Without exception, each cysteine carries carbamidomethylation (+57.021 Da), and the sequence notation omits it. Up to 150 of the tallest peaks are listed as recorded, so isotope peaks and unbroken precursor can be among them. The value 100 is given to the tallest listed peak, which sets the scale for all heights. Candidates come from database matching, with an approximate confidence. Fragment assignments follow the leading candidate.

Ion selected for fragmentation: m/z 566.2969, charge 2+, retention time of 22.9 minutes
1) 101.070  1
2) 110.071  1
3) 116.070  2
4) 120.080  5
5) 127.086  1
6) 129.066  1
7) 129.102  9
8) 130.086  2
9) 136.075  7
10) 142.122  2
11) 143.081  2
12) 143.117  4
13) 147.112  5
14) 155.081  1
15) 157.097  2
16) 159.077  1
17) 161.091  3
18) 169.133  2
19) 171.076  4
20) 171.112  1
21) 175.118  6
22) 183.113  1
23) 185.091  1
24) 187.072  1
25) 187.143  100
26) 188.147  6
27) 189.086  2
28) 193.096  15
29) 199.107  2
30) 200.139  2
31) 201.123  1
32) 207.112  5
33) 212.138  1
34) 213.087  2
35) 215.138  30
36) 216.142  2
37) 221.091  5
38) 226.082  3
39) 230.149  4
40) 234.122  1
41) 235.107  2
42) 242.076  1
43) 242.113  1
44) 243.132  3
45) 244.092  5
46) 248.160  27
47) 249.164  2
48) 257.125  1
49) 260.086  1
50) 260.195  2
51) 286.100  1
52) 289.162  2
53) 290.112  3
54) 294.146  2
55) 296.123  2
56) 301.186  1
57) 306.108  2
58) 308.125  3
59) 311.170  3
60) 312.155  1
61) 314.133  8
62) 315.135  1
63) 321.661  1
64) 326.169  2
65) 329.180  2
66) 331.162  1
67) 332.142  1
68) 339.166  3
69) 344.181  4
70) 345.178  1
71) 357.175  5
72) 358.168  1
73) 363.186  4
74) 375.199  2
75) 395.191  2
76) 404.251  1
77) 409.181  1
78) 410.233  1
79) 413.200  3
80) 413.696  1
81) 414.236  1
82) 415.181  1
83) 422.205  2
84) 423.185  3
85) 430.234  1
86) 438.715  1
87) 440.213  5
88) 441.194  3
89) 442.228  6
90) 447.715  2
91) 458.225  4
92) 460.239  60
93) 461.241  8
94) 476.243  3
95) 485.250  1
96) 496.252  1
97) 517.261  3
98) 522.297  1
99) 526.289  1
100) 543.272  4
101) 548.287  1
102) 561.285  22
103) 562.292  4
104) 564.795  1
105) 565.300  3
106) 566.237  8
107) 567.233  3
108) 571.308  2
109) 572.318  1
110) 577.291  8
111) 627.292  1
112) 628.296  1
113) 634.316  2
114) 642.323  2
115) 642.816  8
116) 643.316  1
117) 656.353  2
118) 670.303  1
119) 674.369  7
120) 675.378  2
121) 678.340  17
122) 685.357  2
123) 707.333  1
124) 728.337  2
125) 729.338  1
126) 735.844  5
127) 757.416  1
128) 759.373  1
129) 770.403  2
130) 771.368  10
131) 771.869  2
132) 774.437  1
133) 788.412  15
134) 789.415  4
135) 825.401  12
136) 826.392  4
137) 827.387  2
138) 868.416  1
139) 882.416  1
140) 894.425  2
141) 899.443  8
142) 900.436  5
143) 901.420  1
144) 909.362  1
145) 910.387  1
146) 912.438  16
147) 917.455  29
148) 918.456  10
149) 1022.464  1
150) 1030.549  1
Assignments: 147.112 = y1, 248.160 = y2, 363.186 = y3, 460.239 = y4, 561.285 = y5, 674.369 = y6, 788.412 = y7, 917.455 = y8, 215.138 = b2, 344.181 = b3, 458.225 = b4, 571.308 = b5, 129.102 = y1-H2O, 130.086 = y1-NH3, 230.149 = y2-H2O, 345.178 = y3-H2O, 442.228 = y4-H2O, 543.272 = y5-H2O, 656.353 = y6-H2O, 770.403 = y7-H2O, 899.443 = y8-H2O, 326.169 = b3-H2O, 440.213 = b4-H2O, 441.194 = b4-NH3, 187.143 = a2, 171.112 = int. TP-CO, 185.091 = int. PD-CO, 199.107 = int. TP, 213.087 = int. PD, 226.082 = int. EN-H2O, 243.132 = int. LE, 244.092 = int. EN, 296.123 = int. TPD-H2O, 311.170 = int. NLT-H2O, 314.133 = int. TPD, 329.180 = int. NLT, 339.166 = int. LEN-H2O, 357.175 = int. LEN, 415.181 = int. TPDT, 188.147 = a2 13C, 216.142 = b2 13C, 249.164 = y2 13C, 315.135 = int. TPD 13C, 461.241 = y4 13C, 562.292 = y5 13C, 675.378 = y6 13C, 789.415 = y7 13C, 918.456 = y8 13C
Candidates, best first: {"TLENLTPDTK": 0.99}
PTMs: none; Calculated monoisotopic mass: 1130.5819 Da; Backbone bonds with an ion: 8 of 9
Probable co-eluting peptide: GYSFTTTAER, 2+, precursor 566.76. Ions: 175.118 = y1, 221.091 = b2, 308.125 = b3, 375.199 = y3, 476.243 = y4, 577.291 = y5, 678.340 = y6, 912.438 = y8

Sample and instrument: Peptides were produced with trypsin as the protease. Instrument = LTQ Orbitrap Velos.